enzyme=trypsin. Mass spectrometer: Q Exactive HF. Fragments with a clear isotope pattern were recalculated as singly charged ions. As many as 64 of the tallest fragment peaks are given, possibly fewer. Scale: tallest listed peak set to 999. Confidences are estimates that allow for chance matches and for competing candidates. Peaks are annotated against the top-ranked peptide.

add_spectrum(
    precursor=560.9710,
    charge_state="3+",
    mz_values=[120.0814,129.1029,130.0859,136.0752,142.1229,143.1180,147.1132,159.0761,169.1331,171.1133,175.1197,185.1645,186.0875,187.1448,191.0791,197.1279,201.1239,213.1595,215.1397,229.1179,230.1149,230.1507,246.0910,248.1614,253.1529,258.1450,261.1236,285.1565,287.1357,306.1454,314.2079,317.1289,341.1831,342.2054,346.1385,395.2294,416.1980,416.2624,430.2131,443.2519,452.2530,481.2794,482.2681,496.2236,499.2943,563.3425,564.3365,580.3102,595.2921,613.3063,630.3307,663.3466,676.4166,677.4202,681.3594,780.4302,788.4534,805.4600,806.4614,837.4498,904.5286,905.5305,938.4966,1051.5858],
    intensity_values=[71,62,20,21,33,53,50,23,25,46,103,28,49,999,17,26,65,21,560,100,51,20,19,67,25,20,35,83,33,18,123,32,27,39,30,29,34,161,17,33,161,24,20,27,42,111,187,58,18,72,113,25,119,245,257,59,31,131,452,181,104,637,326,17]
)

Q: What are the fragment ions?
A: immonium F at 120.0814 | y1-H2O+ at 129.1029 | y1-NH3+ at 130.0859 | internal VA-CO at 143.1180 | y1+ at 147.1132 | internal TG at 159.0761 | internal VA at 171.1133 | internal LV-CO at 185.1645 | internal AN at 186.0875 | a2+ at 187.1448 | b2-H2O+ at 197.1279 | internal VT at 201.1239 | internal LV at 213.1595 | b2+ at 215.1397 | internal TQ at 230.1149 | y2-H2O+ at 230.1507 | internal NM at 246.0910 | y2+ at 248.1614 | internal TGV at 258.1450 | internal VAN at 285.1565 | internal TQG at 287.1357 | internal GFT at 306.1454 | b3+ at 314.2079 | internal ANM at 317.1289 | y6++ at 341.1831 | y3+ at 395.2294 | internal VANM at 416.1980 | internal ANMI at 430.2131 | y4+ at 452.2530 | b5-H2O+ at 481.2794 | b5+ at 499.2943 | y5+ at 580.3102 | b6-NH3+ at 613.3063 | b6+ at 630.3307 | y6-H2O+ at 663.3466 | y6+ at 681.3594 | y7+ at 780.4302 | y8+ at 837.4498 | y9+ at 938.4966 | y10+ at 1051.5858

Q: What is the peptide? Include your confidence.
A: TLVANMITGVTQGFTK
P(correct): 0.99